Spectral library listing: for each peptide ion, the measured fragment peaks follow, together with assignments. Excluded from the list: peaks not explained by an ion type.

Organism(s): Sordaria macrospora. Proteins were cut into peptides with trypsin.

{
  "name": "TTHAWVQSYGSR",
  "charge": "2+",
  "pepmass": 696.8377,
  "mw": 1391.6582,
  "m_z": [175.121, 181.109, 209.103, 239.114, 310.151, 319.172, 322.151, 340.162, 383.204, 395.183, 411.199, 482.236, 569.270, 586.788, 595.789, 597.277, 680.299, 796.395, 965.451, 982.476, 1053.512, 1190.564],
  "int": [2, 8, 27, 5, 2, 2, 15, 32, 5, 4, 26, 4, 15, 2, 13, 6, 5, 49, 2, 100, 96, 8],
  "label": ["y1", "internal HA-CO", "internal HA", "internal TH", "internal THA", "y3", "b3-H2O", "b3", "a4", "internal HAW", "b4", "y4", "y5", "y10-H2O 2+", "y10 2+", "b5", "y6-NH3", "y7", "y8-NH3", "y8", "y9", "y10"]
}
Certainty: confident

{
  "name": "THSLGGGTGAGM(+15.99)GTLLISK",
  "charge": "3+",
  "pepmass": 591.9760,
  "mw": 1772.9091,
  "m_z": [129.102, 147.113, 234.144, 239.113, 326.146, 347.229, 460.311, 573.397, 693.331, 731.465, 750.352, 768.366, 839.397, 896.416, 935.516],
  "int": [69, 28, 100, 54, 15, 41, 28, 19, 27, 99, 47, 52, 21, 33, 43],
  "label": ["y1-H2O", "y1", "y2", "b2", "b3", "y3", "y4", "y5", "b8-H2O", "y7", "b9-H2O", "b9", "b10", "b11", "y9"]
}
Certainty: confident

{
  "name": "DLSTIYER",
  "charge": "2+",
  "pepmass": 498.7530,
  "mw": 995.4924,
  "m_z": [86.097, 88.040, 136.076, 158.092, 161.092, 171.076, 175.119, 189.087, 201.123, 229.118, 287.134, 293.113, 298.139, 304.161, 316.149, 399.185, 450.200, 467.224, 580.308, 681.358, 750.372, 768.387],
  "int": [18, 2, 2, 1, 2, 1, 11, 2, 100, 19, 1, 1, 4, 3, 2, 3, 3, 21, 16, 16, 2, 45],
  "label": ["imm(L/I)", "a1", "imm(Y)", "y1-NH3", "internal ST-CO", "internal ST-H2O", "y1", "internal ST", "a2", "b2", "y2-NH3", "internal YE", "b3-H2O", "y2", "b3", "b4-H2O", "y3-NH3", "y3", "y4", "y5", "y6-H2O", "y6"]
}
Certainty: confident

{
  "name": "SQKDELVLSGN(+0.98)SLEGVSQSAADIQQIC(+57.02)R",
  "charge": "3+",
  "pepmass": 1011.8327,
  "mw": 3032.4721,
  "m_z": [216.098, 335.149, 358.160, 448.234, 459.220, 576.291, 588.262, 701.344, 704.350, 772.416, 783.390, 800.413, 817.435, 913.501, 932.460, 1000.533, 1003.497, 1074.532, 1161.565, 1172.567, 1272.593, 1289.623, 1359.641, 1376.658, 1475.712, 1501.724, 1532.739, 1657.805],
  "int": [13, 26, 5, 14, 5, 25, 6, 13, 45, 5, 5, 39, 40, 29, 58, 8, 89, 65, 99, 9, 11, 27, 10, 100, 7, 8, 28, 5],
  "label": ["b2", "y2", "internal DEL", "y3", "b4", "y4", "b5", "b6", "y5", "a7", "b7-NH3", "b7", "y6", "b8", "y7", "b9", "y8", "y9", "y10", "b11", "y11-NH3", "y11", "y12-NH3", "y12", "y13", "b14", "y14", "b16"]
}
Certainty: probable

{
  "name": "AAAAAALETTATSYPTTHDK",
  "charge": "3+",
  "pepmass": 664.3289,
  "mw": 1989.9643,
  "m_z": [143.082, 157.133, 185.129, 214.119, 215.141, 243.134, 256.166, 262.142, 285.155, 328.199, 349.677, 356.193, 399.198, 427.226, 500.244, 552.243, 680.331, 698.345, 861.403, 948.441, 1049.491, 1102.529, 1120.525, 1221.576, 1322.611, 1433.652, 1434.643, 1451.645, 1564.749, 1565.761],
  "int": [81, 5, 9, 100, 9, 9, 9, 8, 48, 8, 4, 21, 10, 8, 12, 9, 10, 100, 33, 47, 56, 4, 48, 36, 17, 4, 6, 11, 5, 7],
  "label": ["b2", "internal AL-CO", "internal AL", "b3", "internal LE-CO", "internal LE", "internal AAL", "y2", "b4", "a5", "y6 2+", "b5", "y3", "b6", "y4", "internal PTTHD", "y6-H2O", "y6", "y7", "y8", "y9", "y10-H2O", "y10", "y11", "y12", "y13-H2O", "y13-NH3", "y13", "y14", "y14 13C"]
}
Certainty: confident

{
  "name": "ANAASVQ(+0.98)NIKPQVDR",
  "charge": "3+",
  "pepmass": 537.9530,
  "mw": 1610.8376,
  "m_z": [158.092, 159.112, 169.061, 175.119, 186.087, 187.108, 240.097, 244.092, 257.124, 290.145, 311.138, 343.160, 371.712, 430.191, 485.274, 549.798, 599.333, 614.324, 678.366, 713.885, 742.419, 855.504, 952.514, 969.548, 1080.576, 1081.563, 1098.589, 1284.690],
  "int": [9, 11, 17, 16, 54, 7, 7, 8, 22, 4, 4, 4, 4, 7, 6, 10, 8, 100, 15, 11, 44, 16, 5, 17, 11, 8, 25, 39],
  "label": ["a2", "internal SV-CO", "b2-NH3", "y1", "b2", "internal SV", "b3-NH3", "internal Q(+0.98)N", "b3", "y2", "b4-NH3", "internal VQ(+0.98)N", "y6 2+", "internal SVQ(+0.98)N", "y8 2+", "y9 2+", "y10 2+", "y5", "y12 2+", "y13 2+", "y6", "y7", "y8-NH3", "y8", "y9-H2O", "y9-NH3", "y9", "y11"]
}
Certainty: probable